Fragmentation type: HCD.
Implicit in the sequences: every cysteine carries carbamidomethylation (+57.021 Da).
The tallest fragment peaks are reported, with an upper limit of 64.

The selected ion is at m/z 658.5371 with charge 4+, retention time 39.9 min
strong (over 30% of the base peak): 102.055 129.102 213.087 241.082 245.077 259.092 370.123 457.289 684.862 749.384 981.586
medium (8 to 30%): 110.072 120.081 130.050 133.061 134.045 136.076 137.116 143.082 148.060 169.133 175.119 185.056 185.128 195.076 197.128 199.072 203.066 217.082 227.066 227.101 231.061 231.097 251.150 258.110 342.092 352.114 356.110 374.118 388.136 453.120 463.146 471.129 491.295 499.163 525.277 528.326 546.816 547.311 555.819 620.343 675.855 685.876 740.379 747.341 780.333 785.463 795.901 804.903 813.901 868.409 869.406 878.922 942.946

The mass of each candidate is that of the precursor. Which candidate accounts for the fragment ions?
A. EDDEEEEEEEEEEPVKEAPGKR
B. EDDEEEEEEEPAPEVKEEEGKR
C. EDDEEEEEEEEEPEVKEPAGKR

EDDEEEEEEEEEEPVKEAPGKR, listed as A.

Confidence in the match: 99%
Fragment matches: {"a(1)": 102.055, "PV-CO internal": 169.133, "y(1)": 175.119, "PV internal": 197.128, "DD-CO internal": 203.066, "a(2)": 217.082, "b(2)-H2O": 227.066, "EP internal": 227.101, "DD internal": 231.061, "EE-CO internal": 231.097, "EE-H2O internal": 241.082, "b(2)": 245.077, "EE internal": 259.092, "b(3)-H2O": 342.092, "DEE-H2O internal": 356.110, "EEE-H2O internal": 370.123, "DEE internal": 374.118, "EEE internal": 388.136, "y(4)": 457.289, "y(9)++": 491.295, "y(5)": 528.326, "y(10)-H2O++": 546.816, "y(10)-NH3++": 547.311, "y(10)++": 555.819, "y(11)++": 620.343, "y(12)-H2O++": 675.855, "y(12)++": 684.862, "y(13)-H2O++": 740.379, "y(13)++": 749.384, "y(7)": 785.463, "y(14)-H2O++": 804.903, "y(14)++": 813.901, "y(16)++": 942.946, "y(9)": 981.586}